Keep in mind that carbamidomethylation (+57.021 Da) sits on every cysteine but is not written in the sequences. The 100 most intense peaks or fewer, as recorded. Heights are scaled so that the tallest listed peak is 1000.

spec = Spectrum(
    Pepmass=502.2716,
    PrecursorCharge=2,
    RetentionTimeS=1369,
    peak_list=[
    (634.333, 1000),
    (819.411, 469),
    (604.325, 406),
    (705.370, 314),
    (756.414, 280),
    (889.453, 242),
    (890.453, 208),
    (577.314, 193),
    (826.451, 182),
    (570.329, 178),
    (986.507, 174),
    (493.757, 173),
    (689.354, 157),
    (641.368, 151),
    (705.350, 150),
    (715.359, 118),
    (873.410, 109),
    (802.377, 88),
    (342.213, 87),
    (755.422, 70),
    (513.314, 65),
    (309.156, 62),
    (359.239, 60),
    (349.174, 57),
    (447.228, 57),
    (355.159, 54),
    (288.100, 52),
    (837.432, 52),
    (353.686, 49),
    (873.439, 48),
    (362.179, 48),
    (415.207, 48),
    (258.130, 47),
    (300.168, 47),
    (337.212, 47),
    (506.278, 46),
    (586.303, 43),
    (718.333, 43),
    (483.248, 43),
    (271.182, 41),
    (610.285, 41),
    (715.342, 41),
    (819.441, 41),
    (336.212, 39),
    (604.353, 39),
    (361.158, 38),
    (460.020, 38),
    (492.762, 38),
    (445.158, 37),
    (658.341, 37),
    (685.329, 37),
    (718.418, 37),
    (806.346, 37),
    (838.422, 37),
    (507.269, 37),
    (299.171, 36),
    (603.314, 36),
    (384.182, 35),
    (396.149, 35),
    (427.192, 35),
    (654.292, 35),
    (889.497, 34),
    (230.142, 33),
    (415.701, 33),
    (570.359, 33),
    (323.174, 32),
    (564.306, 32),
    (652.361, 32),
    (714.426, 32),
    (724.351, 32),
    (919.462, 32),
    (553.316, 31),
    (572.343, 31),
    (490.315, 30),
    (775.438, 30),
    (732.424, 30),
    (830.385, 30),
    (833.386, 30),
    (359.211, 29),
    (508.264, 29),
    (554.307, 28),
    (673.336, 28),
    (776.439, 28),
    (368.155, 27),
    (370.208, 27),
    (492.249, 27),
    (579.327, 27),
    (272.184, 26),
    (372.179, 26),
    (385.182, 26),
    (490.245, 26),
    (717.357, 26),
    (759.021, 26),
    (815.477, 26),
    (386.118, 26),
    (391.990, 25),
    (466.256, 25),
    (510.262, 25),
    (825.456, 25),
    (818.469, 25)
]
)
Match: LANAGAM[Oxidation]LAR
Confidence: high
Alternative assignments: none close
Modified residues: oxidation on M7
Molecular formula: C41H74N14O13S
Theoretical neutral mass: 1002.5280 Da
Mass error: +0.6 ppm
Intensity explained: 38%
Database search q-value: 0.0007
Source protein: Thiol:disulfide interchange protein dsbA (CCNA_00379, A0A0H3C562)
Position in protein: 90-99
Taxon: Caulobacter vibrioides
Assigned peaks: y6 = 634.33; y8 = 819.41; y7 = 705.37; y5 = 577.31; y9-CH4SO = 826.45; p-NH3++ = 493.76; y7-CH4SO = 641.37; y8-NH3 = 802.38; y3-NH3 = 342.21; y5-CH4SO = 513.31; y6-NH3++ = 309.16; y3 = 359.24; y4 = 506.28; b3 = 299.17; b4 = 370.21

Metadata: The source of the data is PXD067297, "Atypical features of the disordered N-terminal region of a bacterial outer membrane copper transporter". Material from Caulobacter vibrioides NA1000 was analysed. Recorded for this sample: strain: NA1000; medium: PYE. Proteolytic enzyme: trypsin. The experiment used timsTOF Pro as its mass spectrometer.